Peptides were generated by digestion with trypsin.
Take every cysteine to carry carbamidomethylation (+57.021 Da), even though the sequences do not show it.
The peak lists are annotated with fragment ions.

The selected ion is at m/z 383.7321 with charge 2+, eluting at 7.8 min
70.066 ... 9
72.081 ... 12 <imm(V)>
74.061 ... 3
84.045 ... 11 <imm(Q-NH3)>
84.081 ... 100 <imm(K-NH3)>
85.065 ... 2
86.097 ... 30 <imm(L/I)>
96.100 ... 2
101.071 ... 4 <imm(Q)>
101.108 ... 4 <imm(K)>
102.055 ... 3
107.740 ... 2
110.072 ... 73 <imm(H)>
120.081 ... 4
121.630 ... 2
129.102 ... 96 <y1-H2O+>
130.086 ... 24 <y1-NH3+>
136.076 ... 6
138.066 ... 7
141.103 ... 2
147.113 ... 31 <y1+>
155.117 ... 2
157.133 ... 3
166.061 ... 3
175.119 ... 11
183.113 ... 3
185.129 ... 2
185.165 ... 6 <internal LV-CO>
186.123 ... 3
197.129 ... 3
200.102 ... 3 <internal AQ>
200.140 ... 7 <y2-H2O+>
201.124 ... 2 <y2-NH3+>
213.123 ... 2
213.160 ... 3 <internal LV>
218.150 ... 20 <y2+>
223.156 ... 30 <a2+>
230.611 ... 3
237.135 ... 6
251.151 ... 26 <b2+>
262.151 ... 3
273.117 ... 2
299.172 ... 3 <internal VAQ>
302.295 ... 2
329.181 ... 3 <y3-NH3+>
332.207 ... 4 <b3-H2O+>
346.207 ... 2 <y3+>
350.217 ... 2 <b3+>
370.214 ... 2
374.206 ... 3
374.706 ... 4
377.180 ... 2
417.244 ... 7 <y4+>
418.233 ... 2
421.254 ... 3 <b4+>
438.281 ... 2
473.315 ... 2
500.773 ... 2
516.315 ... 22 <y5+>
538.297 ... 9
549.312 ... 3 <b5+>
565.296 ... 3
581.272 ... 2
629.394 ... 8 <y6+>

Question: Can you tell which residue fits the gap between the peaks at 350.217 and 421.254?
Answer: Gap of 71.037 observed, consistent with residue mass 71.037 for alanine (A).

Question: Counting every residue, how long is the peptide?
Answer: Residues: 7.

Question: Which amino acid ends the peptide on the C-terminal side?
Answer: Lysine, i.e. K.

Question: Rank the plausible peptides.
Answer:
1) HLVAQAK	99%

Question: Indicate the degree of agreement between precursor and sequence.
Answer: The deviation from the calculated m/z of 383.7321 is -0.1 ppm.